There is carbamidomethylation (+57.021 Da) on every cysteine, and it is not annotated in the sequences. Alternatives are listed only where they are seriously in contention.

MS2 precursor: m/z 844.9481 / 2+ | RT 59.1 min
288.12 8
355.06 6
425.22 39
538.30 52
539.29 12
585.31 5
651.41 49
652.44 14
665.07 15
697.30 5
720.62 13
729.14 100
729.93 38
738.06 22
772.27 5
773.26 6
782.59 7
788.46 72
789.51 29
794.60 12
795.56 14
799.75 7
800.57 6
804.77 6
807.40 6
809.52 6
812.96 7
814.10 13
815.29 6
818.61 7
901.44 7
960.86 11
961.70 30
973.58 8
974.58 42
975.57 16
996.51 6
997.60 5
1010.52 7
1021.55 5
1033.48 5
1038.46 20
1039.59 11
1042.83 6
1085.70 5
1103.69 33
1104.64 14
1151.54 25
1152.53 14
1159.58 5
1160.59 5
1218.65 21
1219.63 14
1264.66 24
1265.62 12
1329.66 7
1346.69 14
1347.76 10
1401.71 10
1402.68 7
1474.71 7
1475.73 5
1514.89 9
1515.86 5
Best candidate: TIQQDEWHLLHLR
Estimated probability: 0.99
Calculated mass: 1687.8794 Da
Error: +1.3 ppm
Share of listed intensity explained: 76%
Bond coverage: 12 of 12
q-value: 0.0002
Measured neutral mass: 1687.882 Da
Annotation: 288.12 (y(2)), 425.22 (y(3)), 538.30 (y(4)), 539.29 (y(4) 13C), 651.41 (y(5)), 652.44 (y(5) 13C), 665.07 (y(10)-H2O++), 697.30 (b(6)-H2O), 729.14 (y(11)-H2O++), 738.06 (y(11)++), 788.46 (y(6)), 789.51 (y(6) 13C), 794.60 (y(12)++), 901.44 (b(7)), 974.58 (y(7)), 975.57 (y(7) 13C), 1010.52 (a(8)), 1021.55 (b(8)-NH3), 1038.46 (b(8)), 1039.59 (b(8) 13C), 1085.70 (y(8)-H2O), 1103.69 (y(8)), 1104.64 (y(8) 13C), 1151.54 (b(9)), 1152.53 (b(9) 13C), 1218.65 (y(9)), 1219.63 (y(9) 13C), 1264.66 (b(10)), 1265.62 (b(10) 13C), 1329.66 (y(10)-NH3), 1346.69 (y(10)), 1347.76 (y(10) 13C), 1401.71 (b(11)), 1402.68 (b(11) 13C), 1474.71 (y(11)), 1475.73 (y(11) 13C), 1514.89 (b(12)), 1515.86 (b(12) 13C)

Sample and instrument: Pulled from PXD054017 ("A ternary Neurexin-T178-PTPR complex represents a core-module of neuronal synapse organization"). Species listed for the study: Mus musculus and Rattus norvegicus. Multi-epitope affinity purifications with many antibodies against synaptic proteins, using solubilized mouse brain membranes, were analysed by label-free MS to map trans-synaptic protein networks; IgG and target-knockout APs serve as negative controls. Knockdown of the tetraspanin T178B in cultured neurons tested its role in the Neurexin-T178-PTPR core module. The sample: material: brain membrane fraction; treatment: affinity purification with anti-NRX1-3; method: Orbitrap Elite, CID top10. The sample was digested using trypsin. The fragmentation method was CID. Fragment tolerance: 0.5 m/z.